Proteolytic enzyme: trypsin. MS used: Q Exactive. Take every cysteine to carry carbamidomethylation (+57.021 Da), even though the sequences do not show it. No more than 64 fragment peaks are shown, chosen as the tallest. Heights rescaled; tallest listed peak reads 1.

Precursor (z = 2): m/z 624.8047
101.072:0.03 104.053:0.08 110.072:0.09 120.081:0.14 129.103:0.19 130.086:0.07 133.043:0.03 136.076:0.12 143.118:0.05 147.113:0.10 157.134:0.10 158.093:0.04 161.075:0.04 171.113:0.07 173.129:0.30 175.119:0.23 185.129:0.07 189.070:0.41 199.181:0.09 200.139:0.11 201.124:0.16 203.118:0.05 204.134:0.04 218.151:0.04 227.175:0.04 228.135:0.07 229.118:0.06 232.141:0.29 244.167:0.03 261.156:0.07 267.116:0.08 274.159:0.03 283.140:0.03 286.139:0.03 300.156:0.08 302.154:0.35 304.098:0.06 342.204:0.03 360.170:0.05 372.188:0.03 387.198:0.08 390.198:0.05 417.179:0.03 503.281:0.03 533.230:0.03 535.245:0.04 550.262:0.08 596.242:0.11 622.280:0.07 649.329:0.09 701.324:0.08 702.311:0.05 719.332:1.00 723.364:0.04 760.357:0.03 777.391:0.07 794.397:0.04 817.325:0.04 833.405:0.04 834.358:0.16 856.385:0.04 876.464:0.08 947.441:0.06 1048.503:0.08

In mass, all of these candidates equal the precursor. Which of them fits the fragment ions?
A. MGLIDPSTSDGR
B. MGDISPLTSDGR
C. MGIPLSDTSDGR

Candidate A. Compare the matched b and y ions: 10 for A, 6 for B and 6 for C.

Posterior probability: 90%
What each peak is: {"y7": 719.33, "b2": 189.07, "b3": 302.15, "y2": 232.14, "y1": 175.12, "y8": 834.36, "internal ID-CO": 201.12, "internal LI-CO": 199.18, "y7-H2O": 701.32, "imm M": 104.05, "y6": 622.28, "internal GL": 171.11, "y9": 947.44, "internal ID": 229.12, "y7++": 360.17, "y7-NH3": 702.31, "internal GL-CO": 143.12, "y5": 535.25, "a2": 161.08, "y1-NH3": 158.09, "y8-NH3": 817.33, "internal LI": 227.18, "a3": 274.16, "internal PST": 286.14, "internal LID": 342.20}